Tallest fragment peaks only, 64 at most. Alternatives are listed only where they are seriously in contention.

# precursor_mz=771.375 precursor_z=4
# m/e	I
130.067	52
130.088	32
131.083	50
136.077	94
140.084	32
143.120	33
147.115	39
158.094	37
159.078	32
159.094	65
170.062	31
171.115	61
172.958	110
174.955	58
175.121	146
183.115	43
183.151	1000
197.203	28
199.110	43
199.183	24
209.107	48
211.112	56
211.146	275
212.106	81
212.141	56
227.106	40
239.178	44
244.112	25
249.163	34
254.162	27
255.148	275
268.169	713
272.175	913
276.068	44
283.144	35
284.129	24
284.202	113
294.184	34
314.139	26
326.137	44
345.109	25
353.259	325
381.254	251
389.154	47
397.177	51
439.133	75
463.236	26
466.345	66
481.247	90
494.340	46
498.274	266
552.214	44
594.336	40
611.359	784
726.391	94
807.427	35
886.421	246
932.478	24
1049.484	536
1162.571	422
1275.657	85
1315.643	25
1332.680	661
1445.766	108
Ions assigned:
175.121 y(1) +R
272.175 y(2) +P
498.274 y(4) +PE
611.359 y(5) +L
726.391 y(6) +D
886.421 y(7) +C(cam)
1049.484 y(8) +Y
1162.571 y(9) +L
1275.657 y(10) +L
1332.680 y(11) +G
1445.766 y(12) +I
158.094 y(1)-NH3
255.148 y(2)-NH3
481.247 y(4)-NH3
594.336 y(5)-NH3
1315.643 y(11)-NH3
131.083 int. TG-CO
143.120 int. GL-CO
159.078 int. TG
171.115 int. GL
183.151 int. IP-CO
199.110 int. PE-CO
211.146 int. IP
227.106 int. PE
244.112 int. GW
268.169 int. PIG
276.068 int. C(cam)D
284.202 int. IGL
381.254 int. IPIG
389.154 int. C(cam)DL
439.133 int. YC(cam)D
494.340 int. PIGLL
136.077 Imm-Y
159.094 Imm-W
Candidate: (carb)-SC(cam)HTGLGRSAGWNIPIGLLYC(cam)DLPEPR
Conf.: 90%
Modifications: carbamylation on the N-terminus, carbamidomethylation on C2 and carbamidomethylation on C21; Molecular formula: C134H208N40O40S2; Cleavages seen: 11 of 26; Protein's organism: Homo sapiens; Measured neutral mass: 3081.471 Da

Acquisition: Biological source: Homo sapiens. Conditions of this sample: material: aqueous humor; method: label-free shotgun LC-MS/MS, Q Exactive. Protease used: trypsin. Peptide fragmentation: HCD.